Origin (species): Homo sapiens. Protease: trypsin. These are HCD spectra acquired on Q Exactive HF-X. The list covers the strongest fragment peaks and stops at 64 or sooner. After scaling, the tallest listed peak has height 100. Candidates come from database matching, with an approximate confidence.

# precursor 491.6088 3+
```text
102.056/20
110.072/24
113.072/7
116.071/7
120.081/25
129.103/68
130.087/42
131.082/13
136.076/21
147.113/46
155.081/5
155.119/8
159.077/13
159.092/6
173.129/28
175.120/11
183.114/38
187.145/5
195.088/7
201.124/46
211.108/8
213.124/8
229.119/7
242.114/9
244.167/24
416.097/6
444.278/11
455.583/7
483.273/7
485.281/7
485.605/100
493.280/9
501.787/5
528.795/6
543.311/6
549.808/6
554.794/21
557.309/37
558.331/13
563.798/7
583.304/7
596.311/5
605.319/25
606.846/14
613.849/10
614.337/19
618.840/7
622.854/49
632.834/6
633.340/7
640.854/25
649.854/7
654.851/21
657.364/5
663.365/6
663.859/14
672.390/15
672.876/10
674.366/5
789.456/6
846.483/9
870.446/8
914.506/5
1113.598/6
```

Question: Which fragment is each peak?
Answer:
ion	m/z
y1 +K	147.11
y7^2	444.28
y8^2 +D	501.79
y9^2 +L	558.33
y10^2 +E	622.85
y11^2 +V	672.39
b2 +EV	229.12
b9^2	563.80
b11^2 +TV	663.86
y1-H2O	129.10
y1-NH3	130.09
y8-NH3^2	493.28
y10-H2O^2	613.85
y10-NH3^2	614.34
b2-H2O	211.11
b9-H2O^2	554.79
b10-H2O^2	605.32
b11-H2O^2	654.85
a1	102.06
a2	201.12
parent-H2O^3	485.61

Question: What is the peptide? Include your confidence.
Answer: EVELDRLRDTVK
Match confidence: 0.99